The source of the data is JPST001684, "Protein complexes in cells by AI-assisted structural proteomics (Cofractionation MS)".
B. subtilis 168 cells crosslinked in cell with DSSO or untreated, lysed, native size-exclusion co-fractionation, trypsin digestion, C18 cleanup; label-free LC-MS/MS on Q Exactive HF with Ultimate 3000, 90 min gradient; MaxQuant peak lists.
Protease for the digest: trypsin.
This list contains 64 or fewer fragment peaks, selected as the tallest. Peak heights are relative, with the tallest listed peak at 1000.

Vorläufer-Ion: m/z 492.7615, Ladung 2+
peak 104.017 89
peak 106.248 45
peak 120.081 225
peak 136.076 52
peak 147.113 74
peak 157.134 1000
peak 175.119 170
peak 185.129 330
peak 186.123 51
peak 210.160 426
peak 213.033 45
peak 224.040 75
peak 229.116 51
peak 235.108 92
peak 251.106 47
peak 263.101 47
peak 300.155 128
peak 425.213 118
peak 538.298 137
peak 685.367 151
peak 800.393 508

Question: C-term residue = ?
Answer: Arginine, i.e. R.

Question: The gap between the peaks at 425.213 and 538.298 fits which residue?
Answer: They sit 113.085 apart, and that matches leucine or isoleucine (L/I) (residue mass 113.084).

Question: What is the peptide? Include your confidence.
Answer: ALDFLSYR
Certainty: 99%

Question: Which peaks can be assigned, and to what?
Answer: {"imm F": 120.081, "imm Y": 136.076, "a2": 157.134, "y1": 175.119, "b2": 185.129, "int LD": 229.116, "int DF-CO": 235.108, "int DF": 263.101, "b3": 300.155, "y3": 425.213, "y4": 538.298, "y5": 685.367, "y6": 800.393}